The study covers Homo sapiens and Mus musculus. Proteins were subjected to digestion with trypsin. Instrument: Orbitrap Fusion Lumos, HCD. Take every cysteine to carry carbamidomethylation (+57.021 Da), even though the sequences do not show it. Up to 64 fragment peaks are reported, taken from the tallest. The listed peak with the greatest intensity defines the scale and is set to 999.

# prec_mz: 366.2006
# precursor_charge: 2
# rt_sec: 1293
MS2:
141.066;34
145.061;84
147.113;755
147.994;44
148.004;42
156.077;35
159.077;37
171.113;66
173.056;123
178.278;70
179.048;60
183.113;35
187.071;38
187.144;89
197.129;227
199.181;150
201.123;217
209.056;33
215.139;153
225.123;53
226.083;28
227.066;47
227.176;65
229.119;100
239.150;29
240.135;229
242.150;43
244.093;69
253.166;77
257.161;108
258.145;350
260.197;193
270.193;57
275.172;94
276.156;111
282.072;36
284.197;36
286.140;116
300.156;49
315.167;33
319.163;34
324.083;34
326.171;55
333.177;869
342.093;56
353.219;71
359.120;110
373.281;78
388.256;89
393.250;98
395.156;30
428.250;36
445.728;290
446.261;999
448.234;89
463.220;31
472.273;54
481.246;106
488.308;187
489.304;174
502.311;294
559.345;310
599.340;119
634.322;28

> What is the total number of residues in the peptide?
The peptide has 7 residues.

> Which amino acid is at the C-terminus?
Lysine (K)

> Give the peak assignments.
y1 = 147.113, y2 = 276.156, y3 = 333.177, y4 = 446.261, y5 = 559.345, b2 = 173.056, b3 = 286.140, y3-18 = 315.167, y4-18 = 428.250, a2 = 145.061, a3 = 258.145, int GE-28 = 159.077, int LG = 171.113, int GE = 187.071, int IL-28 = 199.181, int DI-28 = 201.123, int IL = 227.176, int DI = 229.119, int ILG = 284.197, int LGE = 300.156

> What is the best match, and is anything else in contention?
GDILGEK
Confidence in the match: 0.95
Also possible: none

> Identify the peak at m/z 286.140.
The ion at m/z 286.140 is b3, corresponding to the first 3 residues (GDI), charge 1+.

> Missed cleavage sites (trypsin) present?
No.

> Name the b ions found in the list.
b2 and b3.

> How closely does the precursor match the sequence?
Computed m/z 366.2003, giving +0.7 ppm error.